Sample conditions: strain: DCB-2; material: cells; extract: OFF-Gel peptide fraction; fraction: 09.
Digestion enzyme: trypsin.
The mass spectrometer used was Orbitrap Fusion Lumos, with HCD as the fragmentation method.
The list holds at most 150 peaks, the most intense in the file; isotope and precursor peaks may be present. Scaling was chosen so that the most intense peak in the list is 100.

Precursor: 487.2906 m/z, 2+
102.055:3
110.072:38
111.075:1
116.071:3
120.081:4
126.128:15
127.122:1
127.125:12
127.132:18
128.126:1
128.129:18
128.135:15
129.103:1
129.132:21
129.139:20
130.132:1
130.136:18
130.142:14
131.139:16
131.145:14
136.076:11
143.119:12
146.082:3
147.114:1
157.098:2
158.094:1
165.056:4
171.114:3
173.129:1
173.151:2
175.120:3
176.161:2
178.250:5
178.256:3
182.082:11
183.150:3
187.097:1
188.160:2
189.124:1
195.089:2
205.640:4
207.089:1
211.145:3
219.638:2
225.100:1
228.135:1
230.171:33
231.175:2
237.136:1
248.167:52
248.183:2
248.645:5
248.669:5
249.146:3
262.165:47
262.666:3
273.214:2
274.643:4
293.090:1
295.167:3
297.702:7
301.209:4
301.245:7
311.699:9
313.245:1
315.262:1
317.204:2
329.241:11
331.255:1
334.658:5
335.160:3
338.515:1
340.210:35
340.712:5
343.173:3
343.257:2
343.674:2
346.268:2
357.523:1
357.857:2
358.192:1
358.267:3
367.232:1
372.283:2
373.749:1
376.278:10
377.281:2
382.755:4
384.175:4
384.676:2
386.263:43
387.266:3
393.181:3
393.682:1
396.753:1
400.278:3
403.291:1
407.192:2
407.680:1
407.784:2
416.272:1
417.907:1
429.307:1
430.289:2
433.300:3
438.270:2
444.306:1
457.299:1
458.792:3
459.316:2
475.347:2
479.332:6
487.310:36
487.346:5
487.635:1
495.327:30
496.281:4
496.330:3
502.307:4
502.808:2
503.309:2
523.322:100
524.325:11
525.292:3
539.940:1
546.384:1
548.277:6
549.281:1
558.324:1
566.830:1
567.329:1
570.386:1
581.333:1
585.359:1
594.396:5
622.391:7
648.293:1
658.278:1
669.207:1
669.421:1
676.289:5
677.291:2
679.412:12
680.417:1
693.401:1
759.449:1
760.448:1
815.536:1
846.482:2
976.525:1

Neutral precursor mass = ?
The value is 972.567 Da, the product of (m/z − 1.00728) and 2.

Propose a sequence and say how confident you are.
(tmt)-VGHVGLY
Match probability: 0.95

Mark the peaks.
* 182.082 = y1
* 295.167 = y2
* 329.241 = b1
* 386.263 = b2
* 523.322 = b3
* 622.391 = b4
* 311.699 = b4++
* 679.412 = b5
* 340.210 = b5++
* 396.753 = b6++
* 301.245 = a1
* 358.267 = a2
* 495.327 = a3
* 594.396 = a4
* 129.103 = VG-CO internal
* 143.119 = GL-CO internal
* 157.098 = VG internal
* 171.114 = GL internal
* 195.089 = GH internal
* 237.136 = HV internal
* 110.072 = Imm-H
* 136.076 = Imm-Y
* 230.171 = cleaved tag
* 126.128 = reporter ion
* 127.122 = reporter ion
* 127.125 = reporter ion
* 127.132 = reporter ion
* 128.126 = reporter ion
* 128.129 = reporter ion
* 128.135 = reporter ion
* 129.132 = reporter ion
* 129.139 = reporter ion
* 130.132 = reporter ion
* 130.136 = reporter ion
* 130.142 = reporter ion
* 131.139 = reporter ion
* 131.145 = reporter ion
* 111.075 = Imm-H 13C
* 231.175 = cleaved tag 13C
* 340.712 = b5++ 13C
* 387.266 = b2 13C
* 496.330 = a3 13C
* 524.325 = b3 13C
* 680.417 = b5 13C

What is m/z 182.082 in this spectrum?
m/z 182.082 is labelled y1, which refers to the last residue (Y), charge 1+.